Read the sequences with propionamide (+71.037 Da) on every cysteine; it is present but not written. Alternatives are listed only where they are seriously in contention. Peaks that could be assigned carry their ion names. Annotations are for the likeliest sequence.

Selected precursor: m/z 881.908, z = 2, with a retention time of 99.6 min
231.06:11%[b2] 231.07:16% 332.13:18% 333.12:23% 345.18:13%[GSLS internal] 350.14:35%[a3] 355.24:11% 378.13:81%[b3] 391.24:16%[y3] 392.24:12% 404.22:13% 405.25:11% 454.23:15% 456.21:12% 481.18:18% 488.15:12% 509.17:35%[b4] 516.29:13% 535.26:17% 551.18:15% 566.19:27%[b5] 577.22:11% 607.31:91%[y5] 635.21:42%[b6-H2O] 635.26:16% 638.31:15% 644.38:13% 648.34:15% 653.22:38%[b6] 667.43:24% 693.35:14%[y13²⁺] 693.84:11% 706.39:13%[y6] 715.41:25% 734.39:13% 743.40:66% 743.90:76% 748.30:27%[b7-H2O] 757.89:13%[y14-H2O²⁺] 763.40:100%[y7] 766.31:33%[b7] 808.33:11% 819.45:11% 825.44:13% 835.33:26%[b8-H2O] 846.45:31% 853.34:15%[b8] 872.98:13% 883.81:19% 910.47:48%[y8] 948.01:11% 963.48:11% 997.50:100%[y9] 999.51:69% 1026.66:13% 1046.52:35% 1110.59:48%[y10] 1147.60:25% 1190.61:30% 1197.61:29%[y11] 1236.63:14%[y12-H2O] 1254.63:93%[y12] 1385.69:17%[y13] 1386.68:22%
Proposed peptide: N(deam)DFMGSLSFGVSELMK (0.99)
Molecular formula: C77H119N17O26S2; Intensity explained: 55%; Taxon: Homo sapiens; Neutral mass: 1761.801 Da; Residues whose order the peaks leave open: N1-D2, S12-E13, L14-K16

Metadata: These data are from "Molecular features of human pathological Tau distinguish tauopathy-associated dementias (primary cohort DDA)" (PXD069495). Taxonomy: Homo sapiens. Sample conditions: material: cerebral cortex; clinical group: Alzheimer disease; extract: sarkosyl-insoluble fraction. Proteolysis was carried out with trypsin. Run on timsTOF Pro.